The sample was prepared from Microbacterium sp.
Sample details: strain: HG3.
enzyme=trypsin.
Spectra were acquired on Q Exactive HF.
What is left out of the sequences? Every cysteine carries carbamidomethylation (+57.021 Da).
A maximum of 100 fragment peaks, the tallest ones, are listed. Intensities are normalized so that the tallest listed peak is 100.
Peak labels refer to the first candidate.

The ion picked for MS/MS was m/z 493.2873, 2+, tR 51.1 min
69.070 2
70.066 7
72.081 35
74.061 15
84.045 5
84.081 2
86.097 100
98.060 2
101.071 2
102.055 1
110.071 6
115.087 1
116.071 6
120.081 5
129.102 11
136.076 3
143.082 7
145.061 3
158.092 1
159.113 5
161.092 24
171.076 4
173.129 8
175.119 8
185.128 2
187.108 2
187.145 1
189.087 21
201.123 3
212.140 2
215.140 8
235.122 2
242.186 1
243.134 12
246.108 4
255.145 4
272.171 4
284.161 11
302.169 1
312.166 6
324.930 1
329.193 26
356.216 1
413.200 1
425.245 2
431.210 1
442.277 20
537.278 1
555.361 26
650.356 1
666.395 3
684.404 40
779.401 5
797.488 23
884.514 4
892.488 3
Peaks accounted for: 175.119 (y1) | 272.171 (y2) | 329.193 (y3) | 442.277 (y4) | 555.361 (y5) | 684.404 (y6) | 797.488 (y7) | 884.514 (y8) | 189.087 (b2) | 302.169 (b3) | 431.210 (b4) | 158.092 (y1-NH3) | 255.145 (y2-NH3) | 312.166 (y3-NH3) | 666.395 (y6-H2O) | 171.076 (b2-H2O) | 284.161 (b3-H2O) | 413.200 (b4-H2O) | 74.061 (a1) | 161.092 (a2) | 173.129 (internal SI-CO) | 201.123 (internal SI) | 215.140 (internal IE-CO) | 243.134 (internal IE) | 356.216 (internal IEL) | 70.066 (imm. P) | 84.045 (imm. E-H2O) | 86.097 (imm. L/I) | 102.055 (imm. E)
Suggested sequence: TSIELLGPR
Confidence: 0.99
Bonds covered: 8 of 8
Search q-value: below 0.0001
Residues whose order the peaks leave open: none